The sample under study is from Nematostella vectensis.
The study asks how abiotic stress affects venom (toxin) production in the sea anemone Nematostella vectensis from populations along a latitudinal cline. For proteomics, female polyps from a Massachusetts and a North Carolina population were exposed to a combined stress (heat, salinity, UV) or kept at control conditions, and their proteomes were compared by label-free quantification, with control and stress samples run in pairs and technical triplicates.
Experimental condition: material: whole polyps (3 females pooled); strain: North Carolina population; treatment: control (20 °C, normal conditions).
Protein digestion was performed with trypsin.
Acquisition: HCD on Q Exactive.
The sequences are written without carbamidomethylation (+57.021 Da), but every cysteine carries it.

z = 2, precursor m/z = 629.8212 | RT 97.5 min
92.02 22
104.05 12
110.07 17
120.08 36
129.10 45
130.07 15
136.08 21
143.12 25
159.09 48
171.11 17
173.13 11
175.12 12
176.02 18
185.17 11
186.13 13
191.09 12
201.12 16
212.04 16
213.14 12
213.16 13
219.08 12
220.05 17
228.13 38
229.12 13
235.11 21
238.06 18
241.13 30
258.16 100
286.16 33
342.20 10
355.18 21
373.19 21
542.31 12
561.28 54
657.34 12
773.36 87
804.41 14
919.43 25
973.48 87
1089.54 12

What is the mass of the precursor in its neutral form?
From (m/z − 1.00728) × 2 we get 1257.628 Da.

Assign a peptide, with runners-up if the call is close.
{"WVSLPDMPSAR": "99%"}

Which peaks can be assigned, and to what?
104.05 immonium M | 159.09 immonium W | 173.13 SL-28 internal | 175.12 y1 | 201.12 SL internal | 258.16 a2 | 286.16 b2 | 355.18 b3-18 | 373.19 b3 | 561.28 y5 | 773.36 y7 | 973.48 y9

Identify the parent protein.
Uncharacterized protein (NEMVEDRAFT_v1g231809, A7RHG1), residues 134 to 144.

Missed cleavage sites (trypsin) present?
It has none.